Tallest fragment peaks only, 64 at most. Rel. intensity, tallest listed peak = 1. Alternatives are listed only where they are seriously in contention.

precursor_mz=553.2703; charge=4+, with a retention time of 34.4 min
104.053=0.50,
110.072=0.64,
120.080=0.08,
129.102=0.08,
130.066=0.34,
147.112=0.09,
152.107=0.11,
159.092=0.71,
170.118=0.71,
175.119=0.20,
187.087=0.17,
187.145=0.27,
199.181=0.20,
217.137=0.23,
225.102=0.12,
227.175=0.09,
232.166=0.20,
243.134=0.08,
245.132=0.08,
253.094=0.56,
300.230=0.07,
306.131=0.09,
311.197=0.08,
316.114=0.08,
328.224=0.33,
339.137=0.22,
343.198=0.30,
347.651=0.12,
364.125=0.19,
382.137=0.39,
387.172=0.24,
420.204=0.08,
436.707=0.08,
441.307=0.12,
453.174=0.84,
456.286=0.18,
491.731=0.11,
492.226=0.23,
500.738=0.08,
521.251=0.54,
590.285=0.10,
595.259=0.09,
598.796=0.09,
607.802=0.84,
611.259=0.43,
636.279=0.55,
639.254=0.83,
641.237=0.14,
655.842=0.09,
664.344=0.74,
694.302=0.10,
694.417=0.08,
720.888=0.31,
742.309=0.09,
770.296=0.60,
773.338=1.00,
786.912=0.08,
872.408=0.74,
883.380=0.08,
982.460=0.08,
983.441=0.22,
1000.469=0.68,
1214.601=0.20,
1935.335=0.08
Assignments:
| m/z | ion |
|---|---|
| 175.119 | y1 |
| 420.204 | y3 |
| 521.251 | y4 |
| 636.279 | y5 |
| 773.338 | y6 |
| 387.172 | y6 2+ |
| 872.408 | y7 |
| 436.707 | y7 2+ |
| 1000.469 | y8 |
| 500.738 | y8 2+ |
| 1214.601 | y9 |
| 607.802 | y9 2+ |
| 664.344 | y10 2+ |
| 720.888 | y11 2+ |
| 253.094 | b2 |
| 382.137 | b3 |
| 453.174 | b4 |
| 639.254 | b5 |
| 770.296 | b6 |
| 883.380 | b7 |
| 982.460 | y8-H2O |
| 983.441 | y8-NH3 |
| 491.731 | y8-H2O 2+ |
| 492.226 | y8-NH3 2+ |
| 598.796 | y9-H2O 2+ |
| 364.125 | b3-H2O |
| 225.102 | a2 |
| 611.259 | a5 |
| 199.181 | int(IL-CO) |
| 217.137 | int(MI-CO) |
| 227.175 | int(IL) |
| 245.132 | int(MI) |
| 300.230 | int(LK[hydroxyisobutyryl]-CO) |
| 316.114 | int(DEA) |
| 328.224 | int(LK[hydroxyisobutyryl]) |
| 343.198 | int(K[hydroxyisobutyryl]Q) |
| 441.307 | int(ILK[hydroxyisobutyryl]) |
| 456.286 | int(LK[hydroxyisobutyryl]Q) |
| 104.053 | imm M |
| 110.072 | imm H |
| 159.092 | imm W |
Interpretation: HDEAWMILK[hydroxyisobutyryl]QVHDTNMR, probability 0.90
PTMs: hydroxyisobutyrylation on K9
Molecular formula: C95H148N28O29S2
Calculated monoisotopic mass: 2209.0408 Da
Share of listed intensity explained: 81%
Backbone bonds with an ion: 14 of 16

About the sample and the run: The biological source of the sample is Mus musculus. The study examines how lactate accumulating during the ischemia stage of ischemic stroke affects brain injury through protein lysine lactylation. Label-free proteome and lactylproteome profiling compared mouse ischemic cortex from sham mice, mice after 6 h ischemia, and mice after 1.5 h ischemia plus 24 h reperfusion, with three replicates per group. Digested with trypsin. Precursors were fragmented using HCD; instrument: Q Exactive Plus.